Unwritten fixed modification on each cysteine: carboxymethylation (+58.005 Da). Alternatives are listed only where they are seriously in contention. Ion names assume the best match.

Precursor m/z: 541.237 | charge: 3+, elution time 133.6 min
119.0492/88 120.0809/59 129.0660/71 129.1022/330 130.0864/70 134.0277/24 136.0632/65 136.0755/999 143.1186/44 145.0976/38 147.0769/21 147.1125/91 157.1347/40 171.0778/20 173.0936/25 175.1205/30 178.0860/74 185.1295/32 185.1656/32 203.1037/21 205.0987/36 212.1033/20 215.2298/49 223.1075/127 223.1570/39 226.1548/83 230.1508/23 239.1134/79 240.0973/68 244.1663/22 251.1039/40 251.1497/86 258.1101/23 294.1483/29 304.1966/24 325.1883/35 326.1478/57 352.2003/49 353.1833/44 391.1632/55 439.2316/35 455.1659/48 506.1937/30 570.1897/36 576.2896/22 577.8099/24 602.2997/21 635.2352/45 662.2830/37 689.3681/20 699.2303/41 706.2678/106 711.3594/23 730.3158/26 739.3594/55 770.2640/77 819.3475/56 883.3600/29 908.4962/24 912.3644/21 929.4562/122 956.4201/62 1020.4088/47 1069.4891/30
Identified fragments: y1 147.1125 | y2 294.1483 | y3 455.1659 | y4 570.1897 | y5 699.2303 | y6 770.2640 | y7 883.3600 | y8 1020.4088 | b2 251.1039 | b5 602.2997 | b6 739.3594 | y1-18 129.1022 | y1-17 130.0864 | y2-64 230.1508 | y3-64 391.1632 | y4-64 506.1937 | y5-64 635.2352 | y6-64 706.2678 | y8-64 956.4201 | a2 223.1075 | a6 711.3594 | int. LA-28 157.1347 | int. LA 185.1295 | int. HL-28 223.1570 | int. TH 239.1134 | int. HL 251.1497 | int. STH 326.1478 | int. THL 352.2003 | int. STHL 439.2316 | Imm-Y 136.0755
Possible peptides:
#1 YSTHLHLAEDCM[Oxidation]K (99%)
Modifications: oxidation on M12 | Chemical formula: C68H104N18O24S2 | Calculated mass: 1620.6912 Da | Matched intensity: 67% | Bond coverage: 9 of 12 | Residues the ladder does not order: Y1-S2, T3-L5

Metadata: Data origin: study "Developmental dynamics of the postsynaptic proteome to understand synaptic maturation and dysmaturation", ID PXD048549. The study's record names Callithrix jacchus and Mus musculus. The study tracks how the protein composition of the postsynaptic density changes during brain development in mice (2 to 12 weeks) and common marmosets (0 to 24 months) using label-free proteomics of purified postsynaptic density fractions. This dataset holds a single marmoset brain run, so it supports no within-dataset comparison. Postsynaptic density purified by differential and sucrose gradient centrifugation; reduction, carboxymethylation, desalting, trypsin digestion; nano-LC C18 250 min gradient on Q Exactive HF-X, positive mode, top-10 data-dependent acquisition, label-free quantification. Sample details: health: normal; time: adult; extract: postsynaptic density fraction. Cleavage enzyme: trypsin. Mass spectrometer Q Exactive HF-X, fragmentation HCD.